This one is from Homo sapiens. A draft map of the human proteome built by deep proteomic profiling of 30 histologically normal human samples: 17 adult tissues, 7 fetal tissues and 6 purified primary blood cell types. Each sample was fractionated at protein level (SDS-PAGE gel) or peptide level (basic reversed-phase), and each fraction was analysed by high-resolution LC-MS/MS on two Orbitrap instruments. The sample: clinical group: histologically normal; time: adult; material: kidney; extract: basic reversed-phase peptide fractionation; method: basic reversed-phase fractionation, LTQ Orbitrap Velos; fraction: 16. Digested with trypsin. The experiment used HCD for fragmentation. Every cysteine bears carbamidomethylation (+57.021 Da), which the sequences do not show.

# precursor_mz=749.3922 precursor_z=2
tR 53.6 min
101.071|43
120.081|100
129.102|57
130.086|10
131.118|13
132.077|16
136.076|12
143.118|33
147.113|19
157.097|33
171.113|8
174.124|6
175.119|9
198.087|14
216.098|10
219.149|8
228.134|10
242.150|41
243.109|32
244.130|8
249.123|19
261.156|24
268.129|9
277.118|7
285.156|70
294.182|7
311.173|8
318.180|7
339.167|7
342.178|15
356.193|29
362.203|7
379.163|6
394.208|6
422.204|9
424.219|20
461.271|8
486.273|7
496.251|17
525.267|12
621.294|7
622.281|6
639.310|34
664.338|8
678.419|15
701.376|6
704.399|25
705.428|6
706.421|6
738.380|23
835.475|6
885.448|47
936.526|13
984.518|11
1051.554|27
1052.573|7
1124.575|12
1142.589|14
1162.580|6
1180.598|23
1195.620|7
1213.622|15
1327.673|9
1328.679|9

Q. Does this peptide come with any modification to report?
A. Yes. Modification entry: carbamylation on the N-terminus.

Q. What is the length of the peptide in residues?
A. It contains 13 residues.

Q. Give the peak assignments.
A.
mz,ion
147.11,y1 +K
261.16,y2 +N
424.22,y3 +Y
525.27,y4 +T
639.31,y5 +N
738.38,y6 +V
885.45,y7 +F
984.52,y8 +V
1142.59,y10 +GT
1213.62,y11 +A
157.10,b1 +[+43.0058]-L
285.16,b2 +Q
356.19,b3 +A
130.09,y1-NH3
244.13,y2-NH3
621.29,y5-H2O
622.28,y5-NH3
1124.58,y10-H2O
1195.62,y11-H2O
268.13,b2-NH3
339.17,b3-NH3
496.25,b5-H2O
129.10,a1
198.09,int. NT-H2O
216.10,int. NT
379.16,int. NTY
101.07,immonium Q
120.08,immonium F
136.08,immonium Y

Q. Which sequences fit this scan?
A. [+43.0058]-LQAGTVFVNTYNK
Certainty: firm, 99%

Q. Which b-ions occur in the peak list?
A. b1, b2 and b3.

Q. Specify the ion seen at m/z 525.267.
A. m/z 525.267, ion y4, the last 4 residues (TYNK), charge 1+.

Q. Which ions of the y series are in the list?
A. y1, y2, y3, y4, y5, y6, y7, y8, y10 and y11.

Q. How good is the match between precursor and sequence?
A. The calculated value is m/z 749.3884, and the resulting error is +5.0 ppm.